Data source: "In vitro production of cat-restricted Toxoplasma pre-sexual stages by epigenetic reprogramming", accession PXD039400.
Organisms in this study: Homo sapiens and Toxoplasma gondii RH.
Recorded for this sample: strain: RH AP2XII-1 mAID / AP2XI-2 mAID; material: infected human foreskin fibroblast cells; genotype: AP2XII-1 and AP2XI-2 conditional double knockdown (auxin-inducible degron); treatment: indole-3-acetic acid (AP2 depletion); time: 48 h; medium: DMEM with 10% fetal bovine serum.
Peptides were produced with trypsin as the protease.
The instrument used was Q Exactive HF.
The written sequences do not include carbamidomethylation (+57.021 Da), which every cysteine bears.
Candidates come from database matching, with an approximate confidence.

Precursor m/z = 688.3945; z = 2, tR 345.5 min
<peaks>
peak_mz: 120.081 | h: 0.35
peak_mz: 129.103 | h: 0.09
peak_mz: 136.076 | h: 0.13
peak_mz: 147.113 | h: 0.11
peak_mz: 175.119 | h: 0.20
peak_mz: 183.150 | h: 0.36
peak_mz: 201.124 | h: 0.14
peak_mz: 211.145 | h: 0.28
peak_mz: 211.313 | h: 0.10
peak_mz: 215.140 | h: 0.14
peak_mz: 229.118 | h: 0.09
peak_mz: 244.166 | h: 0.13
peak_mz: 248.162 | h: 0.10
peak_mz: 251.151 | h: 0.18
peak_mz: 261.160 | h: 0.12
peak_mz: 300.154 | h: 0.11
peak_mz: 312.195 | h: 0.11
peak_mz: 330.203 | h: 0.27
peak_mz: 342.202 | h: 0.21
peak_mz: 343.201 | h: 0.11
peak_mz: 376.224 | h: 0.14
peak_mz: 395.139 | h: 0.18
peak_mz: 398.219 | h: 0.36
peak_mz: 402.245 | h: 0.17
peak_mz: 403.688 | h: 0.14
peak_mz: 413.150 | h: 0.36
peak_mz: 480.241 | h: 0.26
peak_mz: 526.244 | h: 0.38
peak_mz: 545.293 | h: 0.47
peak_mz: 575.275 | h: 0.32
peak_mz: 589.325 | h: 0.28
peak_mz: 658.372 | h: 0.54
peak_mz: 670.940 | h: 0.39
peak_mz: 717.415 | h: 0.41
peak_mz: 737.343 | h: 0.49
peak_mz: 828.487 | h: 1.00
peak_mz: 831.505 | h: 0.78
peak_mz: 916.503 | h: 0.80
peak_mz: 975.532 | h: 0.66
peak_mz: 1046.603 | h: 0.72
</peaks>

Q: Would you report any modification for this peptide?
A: No modification to report.

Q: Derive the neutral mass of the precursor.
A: Mass (neutral) 1374.774 Da, computed as (m/z − 1.00728) × 2.

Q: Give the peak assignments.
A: 330.203: y3 +PLT, 831.505: y8, 251.151: b2 +LH, 398.219: b3 +F, 545.293: b4 +F, 658.372: b5 +L, 828.487: b7 +IG, 975.532: b8 +F, 1046.603: b9 +A, 215.140: y2-18, 312.195: y3-18, 183.150: int(PL-28), 211.145: int(PL), 261.160: int(FL), 120.081: Imm-F

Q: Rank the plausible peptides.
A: LHFFLIGFAPLT
Confidence in the match: 0.99

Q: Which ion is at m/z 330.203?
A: m/z 330.203 = y3; the last 3 residues (PLT), charge 1+.

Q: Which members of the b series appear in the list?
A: b2, b3, b4, b5, b7, b8 and b9.

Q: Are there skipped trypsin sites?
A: The peptide contains none.